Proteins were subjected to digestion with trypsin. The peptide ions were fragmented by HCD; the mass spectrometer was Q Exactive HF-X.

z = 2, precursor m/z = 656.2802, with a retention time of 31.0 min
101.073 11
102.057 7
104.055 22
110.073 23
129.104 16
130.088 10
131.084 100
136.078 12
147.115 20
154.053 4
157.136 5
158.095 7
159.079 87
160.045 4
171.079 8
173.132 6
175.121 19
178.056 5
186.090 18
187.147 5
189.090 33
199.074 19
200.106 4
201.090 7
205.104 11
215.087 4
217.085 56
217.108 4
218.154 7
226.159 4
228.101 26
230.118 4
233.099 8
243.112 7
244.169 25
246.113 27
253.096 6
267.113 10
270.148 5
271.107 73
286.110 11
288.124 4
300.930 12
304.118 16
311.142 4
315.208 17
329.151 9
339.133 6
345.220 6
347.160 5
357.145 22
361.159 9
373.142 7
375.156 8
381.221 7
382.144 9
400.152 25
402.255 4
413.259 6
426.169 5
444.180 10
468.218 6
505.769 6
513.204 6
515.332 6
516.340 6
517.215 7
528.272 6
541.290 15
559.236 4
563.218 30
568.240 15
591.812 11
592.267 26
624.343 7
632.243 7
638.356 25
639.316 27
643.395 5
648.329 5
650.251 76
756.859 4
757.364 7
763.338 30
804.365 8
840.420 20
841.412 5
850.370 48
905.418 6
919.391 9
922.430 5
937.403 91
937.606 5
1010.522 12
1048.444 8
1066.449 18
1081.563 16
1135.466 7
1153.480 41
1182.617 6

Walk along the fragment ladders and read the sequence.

Charge 2+ and m/z 656.2802 put the neutral mass of the precursor at 1310.546 Da.

y series read C-terminus first; origin at water plus a proton (19.018):
y2 271.107: +252.089 = possibly D + H (order not shown)
y3 400.152: +129.045 = E
y4 563.218: +163.066 = Y
y5 650.251: +87.033 = S
y6 763.338: +113.087 = L/I
y7 850.370: +87.032 = S
y8 937.403: +87.033 = S
y9 1066.449: +129.046 = E
y10 1153.480: +87.031 = S
From the last y ion up to MH+: 158.07 = possibly A + S, or G + T (order not shown)

Starting from a proton (1.007), the b series reads from the N-terminus:
b2 159.079: +158.072 = possibly A + S, or G + T (order not shown)
b3 246.113: +87.034 = S
b4 375.156: +129.043 = E

So far the sequence reads {158.072}SESSLSYE{252.089}, with masses in place of the unread parts. Leu and Ile weigh the same, so both are written L.

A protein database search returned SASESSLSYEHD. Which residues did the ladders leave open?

158.072 Da is SA, whose residues add up to 158.069.
252.089 Da is HD, whose residues add up to 252.086.
The whole peptide comes to 1310.526 Da, against 1310.546 measured.

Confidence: secure
Peak labels: {"102.057": "E immonium", "110.073": "H immonium", "131.084": "a2", "136.078": "Y immonium", "159.079": "b2", "189.090": "internal SE-28", "199.074": "internal SE-18", "217.085": "internal SE", "228.101": "b3-18", "246.113": "b3", "253.096": "y2-18", "267.113": "internal EH", "271.107": "y2", "286.110": "internal SES-18", "288.124": "internal ASE", "304.118": "internal SES", "347.160": "a4", "357.145": "b4-18", "375.156": "b4", "382.144": "y3-18", "400.152": "y3", "444.180": "b5-18", "517.215": "internal SYEH", "563.218": "y4", "568.240": "y10-18(2+)", "632.243": "y5-18", "650.251": "y5", "763.338": "y6", "850.370": "y7", "919.391": "y8-18", "937.403": "y8", "1048.444": "y9-18", "1066.449": "y9", "1135.466": "y10-18", "1153.480": "y10"}